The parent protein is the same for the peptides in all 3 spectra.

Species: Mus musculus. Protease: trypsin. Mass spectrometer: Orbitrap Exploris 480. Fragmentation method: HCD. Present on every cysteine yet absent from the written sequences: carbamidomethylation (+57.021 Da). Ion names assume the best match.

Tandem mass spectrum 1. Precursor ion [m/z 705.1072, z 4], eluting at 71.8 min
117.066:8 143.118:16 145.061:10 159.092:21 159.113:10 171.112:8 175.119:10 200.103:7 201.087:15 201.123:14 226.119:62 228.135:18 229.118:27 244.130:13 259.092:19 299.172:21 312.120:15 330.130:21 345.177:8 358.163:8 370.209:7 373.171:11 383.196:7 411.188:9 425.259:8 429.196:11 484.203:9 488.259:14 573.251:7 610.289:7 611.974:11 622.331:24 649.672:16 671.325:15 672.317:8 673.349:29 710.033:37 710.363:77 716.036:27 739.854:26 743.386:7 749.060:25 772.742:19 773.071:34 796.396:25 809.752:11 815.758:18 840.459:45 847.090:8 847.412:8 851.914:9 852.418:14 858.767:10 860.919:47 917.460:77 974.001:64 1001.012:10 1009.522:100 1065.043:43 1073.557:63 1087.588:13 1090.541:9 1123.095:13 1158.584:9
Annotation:
* 175.119 = y1
* 425.259 = y3
* 488.259 = y8^2
* 1090.541 = y9
* 671.325 = y11^2
* 739.854 = y12^2
* 796.396 = y13^2
* 860.919 = y14^2
* 917.460 = y15^2
* 611.974 = y15^3
* 974.001 = y16^2
* 649.672 = y16^3
* 1009.522 = y17^2
* 673.349 = y17^3
* 1073.557 = y18^2
* 716.036 = y18^3
* 1123.095 = y19^2
* 749.060 = y19^3
* 772.742 = y20^3
* 815.758 = y21^3
* 858.767 = y22^3
* 145.061 = b2
* 244.130 = b3
* 373.171 = b4
* 573.251 = b6
* 672.317 = b7
* 851.914 = y14-H2O^2
* 1001.012 = y17-NH3^2
* 1065.043 = y18-NH3^2
* 226.119 = b3-H2O
* 484.203 = b5-H2O
* 117.066 = a2
* 345.177 = a4
* 143.118 = int(AV-CO)
* 171.112 = int(AV)
* 200.103 = int(QA)
* 201.087 = int(EA)
* 201.123 = int(VE-CO)
* 228.135 = int(VQ)
* 229.118 = int(VE)
* 259.092 = int(EE)
* 299.172 = int(AVQ)
* 312.120 = int(EEA-H2O)
* 330.130 = int(EEA)
* 358.163 = int(VEE)
* 370.209 = int(AVQA)
* 429.196 = int(VEEA)
* 773.071 = y20^3 iso1
* 852.418 = y14-H2O^2 iso1
Suggested sequence: GSVEEAVQALIELHNHDLGENHHLR - almost certain

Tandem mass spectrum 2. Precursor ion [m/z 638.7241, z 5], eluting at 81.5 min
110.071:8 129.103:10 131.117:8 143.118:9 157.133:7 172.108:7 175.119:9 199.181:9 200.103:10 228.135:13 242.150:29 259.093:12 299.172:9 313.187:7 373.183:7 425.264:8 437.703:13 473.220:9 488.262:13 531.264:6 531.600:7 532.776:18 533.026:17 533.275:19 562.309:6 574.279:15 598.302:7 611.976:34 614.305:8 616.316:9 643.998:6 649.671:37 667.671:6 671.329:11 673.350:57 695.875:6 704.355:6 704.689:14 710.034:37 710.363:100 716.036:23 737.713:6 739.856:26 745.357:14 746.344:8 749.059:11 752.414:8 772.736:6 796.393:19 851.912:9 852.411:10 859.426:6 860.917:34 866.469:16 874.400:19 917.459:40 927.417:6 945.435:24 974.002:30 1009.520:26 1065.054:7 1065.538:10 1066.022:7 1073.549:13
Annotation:
* 175.119 = y1
* 425.264 = y3
* 488.262 = y8^2
* 614.305 = y10^2
* 671.329 = y11^2
* 739.856 = y12^2
* 796.393 = y13^2
* 531.264 = y13^3
* 860.917 = y14^2
* 574.279 = y14^3
* 917.459 = y15^2
* 611.976 = y15^3
* 974.002 = y16^2
* 649.671 = y16^3
* 1009.520 = y17^2
* 673.350 = y17^3
* 1073.549 = y18^2
* 716.036 = y18^3
* 749.059 = y19^3
* 772.736 = y20^3
* 242.150 = b2
* 616.316 = b6
* 745.357 = b7
* 874.400 = b8
* 945.435 = b9
* 851.912 = y14-H2O^2
* 852.411 = y14-NH3^2
* 598.302 = b6-H2O
* 927.417 = b9-H2O
* 172.108 = int(QA-CO)
* 200.103 = int(QA)
* 228.135 = int(VQ)
* 259.093 = int(EE)
* 299.172 = int(AVQ)
* 313.187 = int(QAL)
* 110.071 = H immonium
* 531.600 = y13^3 iso1
Suggested sequence: IQMGSVEEAVQALIELHNHDLGENHHLR - almost certain

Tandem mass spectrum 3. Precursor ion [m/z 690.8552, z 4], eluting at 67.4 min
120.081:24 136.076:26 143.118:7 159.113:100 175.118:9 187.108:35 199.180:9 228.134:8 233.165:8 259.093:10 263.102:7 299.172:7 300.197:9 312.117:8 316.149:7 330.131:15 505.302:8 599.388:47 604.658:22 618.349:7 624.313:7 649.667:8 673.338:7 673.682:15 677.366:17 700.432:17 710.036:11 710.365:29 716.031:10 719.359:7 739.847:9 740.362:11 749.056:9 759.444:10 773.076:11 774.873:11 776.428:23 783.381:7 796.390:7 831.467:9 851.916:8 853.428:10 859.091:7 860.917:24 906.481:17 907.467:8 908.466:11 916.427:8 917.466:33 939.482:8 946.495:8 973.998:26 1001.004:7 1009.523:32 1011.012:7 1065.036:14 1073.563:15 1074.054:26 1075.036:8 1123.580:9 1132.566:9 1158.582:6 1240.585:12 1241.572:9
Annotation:
* 175.118 = y1
* 739.847 = y12^2
* 796.390 = y13^2
* 860.917 = y14^2
* 917.466 = y15^2
* 973.998 = y16^2
* 649.667 = y16^3
* 1009.523 = y17^2
* 673.338 = y17^3
* 1073.563 = y18^2
* 716.031 = y18^3
* 749.056 = y19^3
* 1158.582 = y20^2
* 187.108 = b2
* 316.149 = b3
* 710.365 = b13^2
* 851.916 = y14-H2O^2
* 908.466 = y15-H2O^2
* 1001.004 = y17-NH3^2
* 1065.036 = y18-NH3^2
* 159.113 = a2
* 228.134 = int(VQ)
* 259.093 = int(EE)
* 299.172 = int(AVQ)
Suggested sequence: SVEEAVQALIELHNHDLGENHHLR - almost certain

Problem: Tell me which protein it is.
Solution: Polypyrimidine tract-binding protein 1 (Ptbp1, P17225).

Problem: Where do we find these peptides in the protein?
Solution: IQMGSVEEAVQALIELHNHDLGENHHLR (520-547), GSVEEAVQALIELHNHDLGENHHLR (523-547), SVEEAVQALIELHNHDLGENHHLR (524-547).

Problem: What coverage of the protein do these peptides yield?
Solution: Residue count: 28 covered of 555 total (5%).